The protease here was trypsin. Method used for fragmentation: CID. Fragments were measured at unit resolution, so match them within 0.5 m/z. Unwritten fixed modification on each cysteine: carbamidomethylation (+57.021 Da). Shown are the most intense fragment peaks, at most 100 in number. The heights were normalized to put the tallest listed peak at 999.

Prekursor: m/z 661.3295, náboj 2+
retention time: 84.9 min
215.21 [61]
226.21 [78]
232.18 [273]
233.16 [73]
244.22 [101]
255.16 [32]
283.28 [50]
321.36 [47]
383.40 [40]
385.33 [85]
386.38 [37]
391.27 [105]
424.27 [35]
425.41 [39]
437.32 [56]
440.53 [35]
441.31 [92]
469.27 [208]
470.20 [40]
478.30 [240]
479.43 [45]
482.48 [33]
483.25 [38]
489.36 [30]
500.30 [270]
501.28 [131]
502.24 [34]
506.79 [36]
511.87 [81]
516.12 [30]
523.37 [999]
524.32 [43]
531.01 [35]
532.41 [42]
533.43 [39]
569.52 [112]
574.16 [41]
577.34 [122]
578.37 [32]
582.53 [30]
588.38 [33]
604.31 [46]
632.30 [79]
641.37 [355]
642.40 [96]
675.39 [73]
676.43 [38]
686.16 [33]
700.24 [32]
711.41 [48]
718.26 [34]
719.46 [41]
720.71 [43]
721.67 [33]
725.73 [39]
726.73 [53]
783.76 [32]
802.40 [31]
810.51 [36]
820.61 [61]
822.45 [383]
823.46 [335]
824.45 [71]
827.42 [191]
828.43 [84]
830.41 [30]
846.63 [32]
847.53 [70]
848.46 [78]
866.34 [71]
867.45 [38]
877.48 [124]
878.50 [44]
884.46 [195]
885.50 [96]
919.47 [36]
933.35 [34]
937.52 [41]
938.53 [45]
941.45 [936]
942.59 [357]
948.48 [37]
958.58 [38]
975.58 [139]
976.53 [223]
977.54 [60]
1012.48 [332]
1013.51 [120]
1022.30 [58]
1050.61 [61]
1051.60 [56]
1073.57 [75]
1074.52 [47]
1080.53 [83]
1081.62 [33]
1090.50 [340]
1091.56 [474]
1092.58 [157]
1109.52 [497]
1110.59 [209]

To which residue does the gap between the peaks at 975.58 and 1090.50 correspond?
That is a gap of 114.92, so it matches aspartate (D) (residue mass 115.03).

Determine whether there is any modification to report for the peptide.
No reportable modification.

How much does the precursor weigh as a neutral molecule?
The neutral mass is 1320.644 Da, from (m/z − 1.00728) × 2.

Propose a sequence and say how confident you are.
DRLDFSLQDGR (99%)

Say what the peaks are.
822.45 = y7 | 1090.50 = b9 | 232.18 = y2 | 500.30 = b4 | 469.27 = y8(2+) | 975.58 = b8 | 244.22 = a2 | 385.33 = b3 | 1073.57 = b9-NH3 | 675.39 = y6 | 847.53 = b7 | 1050.61 = y9 | 1074.52 = b9-NH3 M+1 | 937.52 = y8 | 676.43 = y6 M+1 | 958.58 = b8-NH3 | 483.25 = b4-NH3 | 919.47 = y8-H2O | 588.38 = y5 | 255.16 = b2-NH3 | 830.41 = b7-NH3

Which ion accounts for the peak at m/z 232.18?
The ion observed at m/z 232.18 is y2. It represents the last 2 residues (GR), charge 1+.

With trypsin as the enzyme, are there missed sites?
No cut occurred after R2, so the count is 1.

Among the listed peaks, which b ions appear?
b3, b4, b7, b8 and b9.